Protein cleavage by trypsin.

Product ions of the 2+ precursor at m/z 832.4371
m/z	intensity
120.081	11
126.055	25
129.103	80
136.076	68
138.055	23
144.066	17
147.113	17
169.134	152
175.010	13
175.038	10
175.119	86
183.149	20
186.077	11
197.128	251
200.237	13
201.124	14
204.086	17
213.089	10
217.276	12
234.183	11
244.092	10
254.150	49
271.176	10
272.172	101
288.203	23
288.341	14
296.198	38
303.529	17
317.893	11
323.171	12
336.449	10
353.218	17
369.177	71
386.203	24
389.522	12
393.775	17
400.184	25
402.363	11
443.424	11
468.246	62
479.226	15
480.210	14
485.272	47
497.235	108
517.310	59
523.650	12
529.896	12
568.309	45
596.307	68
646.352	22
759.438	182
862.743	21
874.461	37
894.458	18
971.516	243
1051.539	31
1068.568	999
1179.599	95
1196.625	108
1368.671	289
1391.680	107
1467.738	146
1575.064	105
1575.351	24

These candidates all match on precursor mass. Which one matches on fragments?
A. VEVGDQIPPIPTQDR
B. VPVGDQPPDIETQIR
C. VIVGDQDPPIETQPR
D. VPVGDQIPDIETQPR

Which one? B, VPVGDQPPDIETQIR. A count of matched b and y ions gives 1 for A, 16 for B, 2 for C and 11 for D.

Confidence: almost certain
Marked peaks: 169.134 is a2, 175.119 is y1, 197.128 is b2, 213.089 is PD internal, 244.092 is DQ internal, 254.150 is PVG internal, 271.176 is y2-NH3, 288.203 is y2, 296.198 is b3, 323.171 is QPP internal, 353.218 is b4, 369.177 is PVGD internal, 400.184 is VGDQ internal, 468.246 is b5, 497.235 is PVGDQ internal, 517.310 is y4, 568.309 is a6, 596.307 is b6, 646.352 is y5, 759.438 is y6, 874.461 is y7, 971.516 is y8, 1051.539 is y9-NH3, 1068.568 is y9, 1179.599 is y10-NH3, 1196.625 is y10, 1368.671 is y12, 1467.738 is y13